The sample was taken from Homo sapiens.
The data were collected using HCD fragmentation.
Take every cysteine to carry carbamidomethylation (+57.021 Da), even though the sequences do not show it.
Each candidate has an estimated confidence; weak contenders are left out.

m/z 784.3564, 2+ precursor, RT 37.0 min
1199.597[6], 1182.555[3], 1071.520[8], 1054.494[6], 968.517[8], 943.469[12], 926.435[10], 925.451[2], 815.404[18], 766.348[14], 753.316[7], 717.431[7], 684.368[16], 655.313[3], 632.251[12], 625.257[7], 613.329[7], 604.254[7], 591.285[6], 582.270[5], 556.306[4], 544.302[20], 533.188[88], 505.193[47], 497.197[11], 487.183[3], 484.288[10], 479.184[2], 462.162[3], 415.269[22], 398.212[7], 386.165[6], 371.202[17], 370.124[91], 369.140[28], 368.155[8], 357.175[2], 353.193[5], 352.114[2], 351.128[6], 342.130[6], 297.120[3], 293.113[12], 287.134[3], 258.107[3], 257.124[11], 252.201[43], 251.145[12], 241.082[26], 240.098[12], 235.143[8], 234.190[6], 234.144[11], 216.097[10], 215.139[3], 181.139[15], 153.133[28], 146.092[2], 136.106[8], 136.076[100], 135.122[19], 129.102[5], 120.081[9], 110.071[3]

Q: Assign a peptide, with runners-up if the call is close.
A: (-17.03)-QEQQQQMAELHSK (fairly high, 90%)

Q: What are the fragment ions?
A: 369.14: b3, 241.08: b2, 815.40: y7, 371.20: y3, 684.37: y6, 943.47: y8, 497.20: b4, 234.14: y2, 926.44: y8-NH3, 484.29: y4, 368.16: EQQ-H2O internal, 1071.52: y9, 613.33: y5, 753.32: b6, 625.26: b5, 1054.49: y9-NH3, 351.13: b3-H2O, 591.29: y10-H2O(2+), 386.17: EQQ internal, 353.19: y3-H2O, 129.10: y1-H2O, 1182.56: y10-NH3, 110.07: immonium H, 655.31: y11-H2O(2+), 352.11: b3-NH3, 925.45: y8-H2O, 479.18: b4-H2O

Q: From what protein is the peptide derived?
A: Ribosome-binding protein 1 (RRBP1, Q9P2E9), residues 909 to 921.

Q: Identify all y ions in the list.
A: y2, y3, y4, y5, y6, y7, y8 and y9.

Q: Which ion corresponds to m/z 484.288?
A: The identity of the m/z 484.288 peak is y4: the last 4 residues (LHSK), charge 1+.

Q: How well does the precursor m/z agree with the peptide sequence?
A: That is an error of -7.3 ppm, since the calculated m/z is 784.3621.